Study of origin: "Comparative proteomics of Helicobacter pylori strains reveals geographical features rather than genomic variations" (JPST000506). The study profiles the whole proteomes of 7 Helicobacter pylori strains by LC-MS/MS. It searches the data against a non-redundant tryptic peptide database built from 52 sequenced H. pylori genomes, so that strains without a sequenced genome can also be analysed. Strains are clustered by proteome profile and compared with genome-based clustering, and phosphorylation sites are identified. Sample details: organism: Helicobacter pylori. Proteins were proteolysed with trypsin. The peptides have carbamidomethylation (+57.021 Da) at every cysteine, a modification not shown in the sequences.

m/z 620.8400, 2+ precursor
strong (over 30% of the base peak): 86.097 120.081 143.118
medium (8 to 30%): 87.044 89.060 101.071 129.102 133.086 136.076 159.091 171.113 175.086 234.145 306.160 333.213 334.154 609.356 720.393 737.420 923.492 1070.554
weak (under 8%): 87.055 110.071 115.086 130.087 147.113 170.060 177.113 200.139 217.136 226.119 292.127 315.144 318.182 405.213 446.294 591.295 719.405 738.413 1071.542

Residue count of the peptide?
Residues: 10.

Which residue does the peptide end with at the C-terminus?
Lysine (K)

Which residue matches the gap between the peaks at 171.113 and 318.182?
The gap equals 147.069 and corresponds to phenylalanine (F), which has a residue mass of 147.068.

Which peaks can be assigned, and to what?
{"Imm-F": 120.08, "Imm-L/I": 86.10, "a2": 143.12, "b2": 171.11, "y2": 234.15, "Imm-W": 159.09, "internal FW-CO": 306.16, "y1-H2O": 129.10, "y6": 737.42, "Imm-Y": 136.08, "y7": 923.49, "y3": 333.21, "y5": 609.36, "y6-NH3": 720.39, "Imm-Q": 101.07, "internal FW": 334.15, "y8": 1070.55, "y6 13C": 738.41, "y1": 147.11, "y4": 446.29, "internal WQ": 315.14, "internal QYL": 405.21, "b3": 318.18, "internal WQYL": 591.30, "y1-NH3": 130.09, "internal QY": 292.13, "y6-H2O": 719.41, "y8 13C": 1071.54}

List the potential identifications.
AVFWQYLVSK [near certain, 99%]

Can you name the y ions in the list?
y1, y2, y3, y4, y5, y6, y7 and y8.